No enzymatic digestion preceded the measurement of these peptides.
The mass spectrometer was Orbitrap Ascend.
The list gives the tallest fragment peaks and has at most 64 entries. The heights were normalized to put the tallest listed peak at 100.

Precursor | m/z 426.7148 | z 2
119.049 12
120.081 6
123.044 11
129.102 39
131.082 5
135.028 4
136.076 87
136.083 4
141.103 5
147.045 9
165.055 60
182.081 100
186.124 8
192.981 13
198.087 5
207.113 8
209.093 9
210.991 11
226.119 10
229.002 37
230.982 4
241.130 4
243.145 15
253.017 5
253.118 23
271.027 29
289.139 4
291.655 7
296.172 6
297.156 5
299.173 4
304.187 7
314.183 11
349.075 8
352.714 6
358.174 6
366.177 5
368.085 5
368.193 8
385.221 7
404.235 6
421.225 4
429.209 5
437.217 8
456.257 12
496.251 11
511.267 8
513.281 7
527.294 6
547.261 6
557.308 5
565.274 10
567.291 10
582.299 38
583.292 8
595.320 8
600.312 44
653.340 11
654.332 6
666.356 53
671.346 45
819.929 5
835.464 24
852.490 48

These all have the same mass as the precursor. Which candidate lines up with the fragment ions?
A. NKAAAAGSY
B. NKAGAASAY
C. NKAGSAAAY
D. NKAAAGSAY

NKAAAGSAY, choice D.

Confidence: 99%
Assignments:
ion	m/z
imm Y	136.076
y(1)	182.081
b(2)-NH3	226.119
b(2)	243.145
y(2)	253.118
b(7)-H2O++	291.655
b(3)-H2O	296.172
b(3)-NH3	297.156
b(3)	314.183
b(4)-NH3	368.193
b(4)	385.221
b(5)	456.257
b(6)-NH3	496.251
b(6)	513.281
b(7)-H2O	582.299
b(7)	600.312
b(8)-H2O	653.340
b(8)	671.346